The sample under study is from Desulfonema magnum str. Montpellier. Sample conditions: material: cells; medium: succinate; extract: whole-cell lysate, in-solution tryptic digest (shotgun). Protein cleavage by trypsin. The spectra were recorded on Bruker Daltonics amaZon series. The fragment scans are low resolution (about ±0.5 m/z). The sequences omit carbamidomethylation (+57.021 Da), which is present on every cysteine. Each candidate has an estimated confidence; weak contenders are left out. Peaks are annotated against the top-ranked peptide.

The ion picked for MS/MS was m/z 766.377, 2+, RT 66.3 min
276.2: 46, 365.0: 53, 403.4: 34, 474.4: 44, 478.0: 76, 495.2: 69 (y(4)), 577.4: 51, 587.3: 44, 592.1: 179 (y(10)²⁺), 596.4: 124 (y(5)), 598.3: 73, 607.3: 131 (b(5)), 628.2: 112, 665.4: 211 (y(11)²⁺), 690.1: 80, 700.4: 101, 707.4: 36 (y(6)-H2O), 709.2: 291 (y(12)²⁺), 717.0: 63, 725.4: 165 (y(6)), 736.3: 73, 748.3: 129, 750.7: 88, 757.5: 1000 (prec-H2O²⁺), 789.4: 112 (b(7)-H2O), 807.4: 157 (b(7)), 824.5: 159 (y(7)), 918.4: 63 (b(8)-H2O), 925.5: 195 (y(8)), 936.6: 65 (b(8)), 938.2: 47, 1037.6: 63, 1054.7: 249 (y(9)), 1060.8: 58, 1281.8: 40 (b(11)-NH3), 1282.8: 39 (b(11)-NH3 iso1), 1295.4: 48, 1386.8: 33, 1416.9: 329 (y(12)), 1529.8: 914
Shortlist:
- DSFKETVETNFSK	99%
Modified residues: none; Elemental formula: C67H102N16O25; Calculated monoisotopic mass: 1530.7202 Da; Share of listed intensity explained: 62%; Protein's organism: Desulfonema magnum; Order not fixed by the main ion series: N10-K13